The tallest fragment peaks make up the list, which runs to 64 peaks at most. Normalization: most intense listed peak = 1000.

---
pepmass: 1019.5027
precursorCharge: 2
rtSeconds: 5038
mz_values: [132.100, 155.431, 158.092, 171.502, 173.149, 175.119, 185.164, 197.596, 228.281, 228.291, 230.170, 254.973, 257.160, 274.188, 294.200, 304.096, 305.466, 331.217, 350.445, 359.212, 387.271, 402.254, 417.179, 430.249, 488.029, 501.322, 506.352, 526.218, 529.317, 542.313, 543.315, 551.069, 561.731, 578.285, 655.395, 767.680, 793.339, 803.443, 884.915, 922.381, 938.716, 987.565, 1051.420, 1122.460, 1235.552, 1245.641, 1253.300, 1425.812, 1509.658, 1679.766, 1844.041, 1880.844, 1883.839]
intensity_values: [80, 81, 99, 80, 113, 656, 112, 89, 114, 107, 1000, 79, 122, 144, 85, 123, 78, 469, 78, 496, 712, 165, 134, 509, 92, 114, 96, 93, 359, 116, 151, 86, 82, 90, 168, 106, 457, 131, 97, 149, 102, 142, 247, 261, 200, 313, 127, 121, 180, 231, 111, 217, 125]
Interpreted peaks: 175.119 = y1 +R, 274.188 = y2 +V, 387.271 = y3 +L, 803.443 = y7, 987.565 = y9 +AL, 1245.641 = y11 +EE, 1509.658 = y13 +C[+45.9877]D, 1679.766 = y15 +AV, 359.212 = b1 +[+229.1629]-E, 430.249 = b2 +A, 529.317 = b3 +V, 793.339 = b5 +C[+45.9877]D, 922.381 = b6 +E, 1051.420 = b7 +E, 1122.460 = b8 +A, 1235.552 = b9 +L, 158.092 = y1-NH3, 257.160 = y2-NH3, 331.217 = a1, 402.254 = a2, 501.322 = a3, 304.096 = internal GMD, 417.179 = internal LGMD, 230.170 = intact tag
Peptide candidates:
* [+229.1629]-EAVC[+45.9877]DEEALLGMDLVR [very high, 99%]
Mods: a TMT 6/10/11-plex tag on the N-terminus and methylthio (MMTS) blocking on C4
Mass error: +6.1 ppm
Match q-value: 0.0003
Source protein: Secernin 3 (SCRN3, G1T1E6)
Neutral mass: 2036.991 Da

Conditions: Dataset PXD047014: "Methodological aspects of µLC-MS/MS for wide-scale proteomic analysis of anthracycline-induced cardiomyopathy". The sample under study is from Oryctolagus cuniculus. Digestion: trypsin. Fragmentation: HCD; instrument: Q Exactive.